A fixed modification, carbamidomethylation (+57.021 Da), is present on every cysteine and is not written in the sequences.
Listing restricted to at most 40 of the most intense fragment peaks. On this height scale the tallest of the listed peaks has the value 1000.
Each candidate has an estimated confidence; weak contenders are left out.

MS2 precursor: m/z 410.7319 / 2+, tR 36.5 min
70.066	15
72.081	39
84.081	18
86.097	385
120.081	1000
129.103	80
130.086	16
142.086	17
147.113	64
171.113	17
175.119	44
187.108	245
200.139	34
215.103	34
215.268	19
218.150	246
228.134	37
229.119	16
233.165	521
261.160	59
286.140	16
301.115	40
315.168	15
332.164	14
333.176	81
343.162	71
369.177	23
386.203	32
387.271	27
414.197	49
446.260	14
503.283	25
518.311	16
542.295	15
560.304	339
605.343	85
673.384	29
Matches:
  FLGGLDAK [almost certain, 99%]
Formula: C38H61N9O11 | Calculated monoisotopic mass: 819.4491 Da | Error: +0.2 ppm | Explained intensity: 82% | Protein's organism: Frankia alni | Residues the ladder does not order: none
What each peak is: immonium K-NH3 at 84.081 | immonium L/I at 86.097 | immonium F at 120.081 | y1-H2O at 129.103 | y1-NH3 at 130.086 | y1 at 147.113 | internal LG at 171.113 | y2-H2O at 200.139 | y2 at 218.150 | internal LGG at 228.134 | internal LD at 229.119 | a2 at 233.165 | b2 at 261.160 | internal GLD at 286.140 | y3-H2O at 315.168 | y3 at 333.176 | internal GGLD at 343.162 | y4 at 446.260 | y5 at 503.283 | y6-H2O at 542.295 | y6 at 560.304 | y7 at 673.384

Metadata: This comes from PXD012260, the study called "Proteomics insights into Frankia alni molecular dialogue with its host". In terms of species, the sample is from Frankia alni ACN14a. Enzyme used for proteolysis: trypsin. Mass spectrometer: Q Exactive.